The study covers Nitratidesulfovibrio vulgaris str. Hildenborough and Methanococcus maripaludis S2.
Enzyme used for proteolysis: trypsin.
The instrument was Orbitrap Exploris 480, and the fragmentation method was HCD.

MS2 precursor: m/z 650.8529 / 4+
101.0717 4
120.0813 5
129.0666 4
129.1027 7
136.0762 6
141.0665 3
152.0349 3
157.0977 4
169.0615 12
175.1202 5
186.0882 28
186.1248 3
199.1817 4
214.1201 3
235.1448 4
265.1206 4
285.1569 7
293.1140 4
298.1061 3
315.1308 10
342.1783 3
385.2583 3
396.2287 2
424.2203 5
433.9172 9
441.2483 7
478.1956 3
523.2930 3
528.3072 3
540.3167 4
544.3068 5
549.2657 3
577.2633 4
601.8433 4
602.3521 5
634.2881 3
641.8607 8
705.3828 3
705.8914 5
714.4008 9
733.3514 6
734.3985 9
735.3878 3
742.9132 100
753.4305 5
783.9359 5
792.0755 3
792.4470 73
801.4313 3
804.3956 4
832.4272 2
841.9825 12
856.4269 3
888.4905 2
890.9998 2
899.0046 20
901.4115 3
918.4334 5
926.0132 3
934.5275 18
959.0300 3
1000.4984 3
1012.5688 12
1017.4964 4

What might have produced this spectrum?
GQEYVGVANVVGQPFLTHYRPIR
Match confidence: 99%

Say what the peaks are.
y1 (175.1202), y3 (385.2583), y8 2+ (528.3072), y9 2+ (601.8433), y10 3+ (433.9172), y11 2+ (714.4008), y12 2+ (742.9132), y13 2+ (792.4470), y14 2+ (841.9825), y15 2+ (899.0046), y16 2+ (934.5275), y18 2+ (1012.5688), b2 (186.0882), b3 (315.1308), b4 (478.1956), b5 (577.2633), b6 (634.2881), b7 (733.3514), b8 (804.3956), b9 (918.4334), b10 (1017.4964), y10-NH3 2+ (641.8607), y11-NH3 2+ (705.8914), y12-NH3 2+ (734.3985), y13-NH3 2+ (783.9359), y16-NH3 2+ (926.0132), b2-NH3 (169.0615), b3-NH3 (298.1061), b9-NH3 (901.4115), a5 (549.2657), int(VG-CO) (129.1027), int(VG) (157.0977), int(NV-CO) (186.1248), int(NV) (214.1201), int(EY-CO) (265.1206), int(VAN) (285.1569), int(EY) (293.1140), int(GVAN) (342.1783), Q immonium (101.0717), F immonium (120.0813), Y immonium (136.0762)

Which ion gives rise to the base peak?
m/z 742.9132 is due to y12 2+, that is, the last 12 residues (GQPFLTHYRPIR), charge 2+.

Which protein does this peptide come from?
Methyl-accepting chemotaxis protein (DVU_2738, Q727W6, Nitratidesulfovibrio vulgaris), residues 174 to 196.